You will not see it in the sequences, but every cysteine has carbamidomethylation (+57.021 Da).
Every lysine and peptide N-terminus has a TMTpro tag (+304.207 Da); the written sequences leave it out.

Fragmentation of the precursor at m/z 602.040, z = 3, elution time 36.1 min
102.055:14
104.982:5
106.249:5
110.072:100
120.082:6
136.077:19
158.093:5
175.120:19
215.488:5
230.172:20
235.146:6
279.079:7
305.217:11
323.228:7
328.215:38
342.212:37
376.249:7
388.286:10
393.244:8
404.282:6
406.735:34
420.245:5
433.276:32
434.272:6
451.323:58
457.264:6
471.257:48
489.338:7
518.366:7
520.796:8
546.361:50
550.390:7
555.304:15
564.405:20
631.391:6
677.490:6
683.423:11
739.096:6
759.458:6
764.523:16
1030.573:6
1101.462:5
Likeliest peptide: QLHEEVSLLK 90%
Mods: only the fixed ones | Formula: C69[13C]14H140N16[15N]4O23 | Theoretical neutral mass: 1803.0751 Da | Bonds covered: 9 of 9 | Measured neutral mass: 1803.098 Da
Annotated peaks: 110.07 -> Imm-H; 451.32 -> y1; 546.36 -> b2; 471.26 -> b5++; 342.21 -> b3++; 406.74 -> b4++; 433.28 -> b1; 564.41 -> y2; 764.52 -> y4; 555.30 -> b7-H2O++; 102.06 -> Imm-E; 305.22 -> cleaved tag; 683.42 -> b3; 520.80 -> b6++; 518.37 -> a2; 677.49 -> y3

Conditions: Taxon: Mus musculus. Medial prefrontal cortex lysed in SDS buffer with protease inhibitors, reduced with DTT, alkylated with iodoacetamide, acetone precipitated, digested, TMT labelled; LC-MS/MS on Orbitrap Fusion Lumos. Enzyme used for proteolysis: trypsin. The mass spectrometer was Orbitrap Fusion Lumos.